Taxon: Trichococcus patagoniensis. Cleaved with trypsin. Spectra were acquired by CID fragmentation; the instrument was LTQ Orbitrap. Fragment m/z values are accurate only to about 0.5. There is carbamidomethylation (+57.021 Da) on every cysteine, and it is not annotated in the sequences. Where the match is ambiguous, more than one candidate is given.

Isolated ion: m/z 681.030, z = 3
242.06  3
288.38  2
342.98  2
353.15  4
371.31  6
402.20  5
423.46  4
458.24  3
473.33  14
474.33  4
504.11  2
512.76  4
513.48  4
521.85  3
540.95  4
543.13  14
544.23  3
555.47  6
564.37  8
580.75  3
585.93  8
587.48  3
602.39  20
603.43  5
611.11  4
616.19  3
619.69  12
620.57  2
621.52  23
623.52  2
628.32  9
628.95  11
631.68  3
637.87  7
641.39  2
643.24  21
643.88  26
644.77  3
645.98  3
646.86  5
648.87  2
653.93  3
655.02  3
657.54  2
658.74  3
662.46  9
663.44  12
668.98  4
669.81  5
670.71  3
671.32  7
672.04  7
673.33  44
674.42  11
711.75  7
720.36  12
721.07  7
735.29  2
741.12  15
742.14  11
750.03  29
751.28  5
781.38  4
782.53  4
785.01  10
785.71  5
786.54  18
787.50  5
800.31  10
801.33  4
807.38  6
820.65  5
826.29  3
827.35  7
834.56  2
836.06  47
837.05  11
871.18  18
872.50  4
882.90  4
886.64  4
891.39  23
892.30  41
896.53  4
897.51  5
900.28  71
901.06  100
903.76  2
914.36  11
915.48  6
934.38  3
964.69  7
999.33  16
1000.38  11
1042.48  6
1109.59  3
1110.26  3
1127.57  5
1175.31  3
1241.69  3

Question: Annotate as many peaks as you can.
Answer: y3 at 402.20, y4 at 473.33, y5 at 602.39, y6 at 673.33, y7 at 786.54, y8 at 914.36, y9 at 1042.48, y9²⁺ at 521.85, y11 at 1241.69, y11²⁺ at 621.52, y13²⁺ at 750.03, y14²⁺ at 807.38, y15²⁺ at 836.06, y16²⁺ at 900.28, b2 at 242.06, b5 at 543.13, b6 at 671.32, b7 at 800.31, b8 at 871.18, b9 at 999.33, b10 at 1127.57, b10²⁺ at 564.37, b11²⁺ at 628.32, b13²⁺ at 720.36, b14²⁺ at 785.01, y16-H2O²⁺ at 891.39, b3-H2O at 353.15, b11-NH3²⁺ or b11-H2O²⁺ at 619.69, a6 or y17³⁺ at 643.24, y4 iso1 at 474.33, b5 iso1 at 544.23, y5 iso1 at 603.43, y6 iso1 at 674.42, y7 iso1 at 787.50, b7 iso1 at 801.33, y8 iso1 at 915.48, b9 iso1 at 1000.38

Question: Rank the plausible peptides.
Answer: IKEGDQEAKQQLAEANLR
Certainty: secure, 99%
Close rivals: none

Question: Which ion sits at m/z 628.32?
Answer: Peak m/z 628.32 -> b11²⁺: the first 11 residues (IKEGDQEAKQQ), charge 2+.

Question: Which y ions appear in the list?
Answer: y3, y4, y5, y6, y7, y8, y9, y11, y13, y14, y15 and y16.